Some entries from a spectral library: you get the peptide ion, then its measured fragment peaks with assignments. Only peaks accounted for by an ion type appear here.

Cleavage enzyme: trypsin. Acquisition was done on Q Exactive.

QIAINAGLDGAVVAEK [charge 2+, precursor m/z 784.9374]
129.0663 | 20.3 internal-AG,
129.1024 | 34.9 y1-H2O,
147.1132 | 28.1 y1,
214.1554 | 89.9 a2,
242.1503 | 49.9 b2,
295.1767 | 41.1 b3-H2O,
313.1877 | 60.6 b3,
347.1930 | 36.0 y3,
446.2621 | 55.1 y4,
545.3293 | 24.4 y5,
594.3268 | 20.5 b6-NH3,
673.3893 | 62.9 y7,
788.4158 | 48.9 y8,
958.5211 | 100.0 y10,
1006.5308 | 23.6 b11-H2O,
1029.5586 | 61.0 y11,
1105.5974 | 27.1 b12-H2O,
1143.6018 | 89.3 y12,
1256.6870 | 33.1 y13,
1327.7227 | 52.0 y14
Match probability: 0.99